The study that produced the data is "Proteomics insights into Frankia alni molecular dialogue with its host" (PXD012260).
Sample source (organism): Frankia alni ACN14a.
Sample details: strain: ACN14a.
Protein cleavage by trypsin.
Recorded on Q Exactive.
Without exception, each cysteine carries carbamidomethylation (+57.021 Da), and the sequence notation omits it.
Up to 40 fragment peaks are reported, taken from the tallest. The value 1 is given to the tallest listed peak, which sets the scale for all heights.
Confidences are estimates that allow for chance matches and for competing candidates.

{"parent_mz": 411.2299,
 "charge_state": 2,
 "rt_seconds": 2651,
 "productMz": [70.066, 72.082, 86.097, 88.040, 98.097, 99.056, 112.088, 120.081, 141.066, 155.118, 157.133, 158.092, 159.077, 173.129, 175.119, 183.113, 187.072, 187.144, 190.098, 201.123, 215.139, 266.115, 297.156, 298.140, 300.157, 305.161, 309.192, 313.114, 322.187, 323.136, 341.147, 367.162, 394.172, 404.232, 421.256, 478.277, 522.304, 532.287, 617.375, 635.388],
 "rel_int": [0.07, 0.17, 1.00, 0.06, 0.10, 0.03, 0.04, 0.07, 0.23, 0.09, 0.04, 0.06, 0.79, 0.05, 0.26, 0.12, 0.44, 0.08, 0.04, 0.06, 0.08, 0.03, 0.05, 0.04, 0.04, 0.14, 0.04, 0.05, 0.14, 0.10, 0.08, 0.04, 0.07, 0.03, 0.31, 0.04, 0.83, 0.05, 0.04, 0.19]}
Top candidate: DALTVFR - 0.99
Elemental formula: C37H60N10O11 | Monoisotopic mass: 820.4443 Da | Precursor mass error: +1.1 ppm | Matched intensity: 81% | From protein: Indole-3-glycerol phosphate synthase (trpC, Q0RFX9) | Residues: 39-45 | Species: Frankia alni | Precursor neutral mass: 820.445 Da | Order not shown by the fragments: D1-A2
Annotation: 175.119 [y1], 322.187 [y2], 421.256 [y3], 522.304 [y4], 635.388 [y5], 187.072 [b2], 300.157 [b3], 158.092 [y1-NH3], 305.161 [y2-NH3], 404.232 [y3-NH3], 617.375 [y5-H2O], 309.192 [y5-H2O 2+], 88.040 [a1], 159.077 [a2], 173.129 [internal TV-CO], 183.113 [internal TV-H2O], 187.144 [internal LT-CO], 201.123 [internal TV], 215.139 [internal LT], 72.082 [imm(V)], 86.097 [imm(L/I)], 112.088 [imm(R-NH3)], 120.081 [imm(F)]